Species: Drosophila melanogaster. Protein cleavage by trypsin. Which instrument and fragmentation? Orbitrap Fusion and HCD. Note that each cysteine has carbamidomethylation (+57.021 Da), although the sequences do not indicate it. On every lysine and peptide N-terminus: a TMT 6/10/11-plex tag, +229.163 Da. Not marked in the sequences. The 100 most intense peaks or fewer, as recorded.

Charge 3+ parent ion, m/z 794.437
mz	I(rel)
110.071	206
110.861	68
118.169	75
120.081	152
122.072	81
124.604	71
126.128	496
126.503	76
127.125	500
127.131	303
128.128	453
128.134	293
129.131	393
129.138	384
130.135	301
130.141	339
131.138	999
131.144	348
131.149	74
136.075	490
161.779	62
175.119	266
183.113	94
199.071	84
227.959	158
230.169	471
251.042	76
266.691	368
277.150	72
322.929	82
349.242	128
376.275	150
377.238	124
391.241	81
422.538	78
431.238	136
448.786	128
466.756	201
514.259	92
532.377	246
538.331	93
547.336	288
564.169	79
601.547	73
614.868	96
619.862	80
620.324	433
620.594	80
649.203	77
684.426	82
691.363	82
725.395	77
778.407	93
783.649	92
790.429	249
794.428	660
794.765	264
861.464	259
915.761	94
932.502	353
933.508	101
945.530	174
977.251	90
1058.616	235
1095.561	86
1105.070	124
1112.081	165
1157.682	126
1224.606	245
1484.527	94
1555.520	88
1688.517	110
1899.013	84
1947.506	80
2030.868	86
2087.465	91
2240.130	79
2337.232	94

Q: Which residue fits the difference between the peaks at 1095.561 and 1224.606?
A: The difference is 129.045, which corresponds to glutamate (E), residue mass 129.043.

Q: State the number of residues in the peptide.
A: Peptide length = 17 residues.

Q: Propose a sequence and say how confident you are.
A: FQDLGAAYEVLSNPDKR 0.99

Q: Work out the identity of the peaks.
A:
mz,ion
175.119,y1 +R
532.377,y2 +K
266.691,y2^2
945.530,y6
1058.616,y7 +L
1157.682,y8 +V
725.395,y10^2 +YE
377.238,b1 +F
620.324,b3 +QD
790.429,b5 +LG
861.464,b6 +A
932.502,b7 +A
1095.561,b8 +Y
1224.606,b9 +E
349.242,a1
794.428,p^3
120.081,Imm-F
136.075,Imm-Y
230.169,intact tag
126.128,tag reporter
127.125,tag reporter
127.131,tag reporter
128.128,tag reporter
128.134,tag reporter
129.131,tag reporter
129.138,tag reporter
130.135,tag reporter
130.141,tag reporter
131.138,tag reporter
131.144,tag reporter
131.149,tag reporter
794.765,p^3 M+1
933.508,b7 M+1

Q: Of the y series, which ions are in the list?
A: y1, y2, y6, y7, y8 and y10.

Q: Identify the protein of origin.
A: DnaJ homolog shv (shv, Q9VPQ2), residues 67 to 83.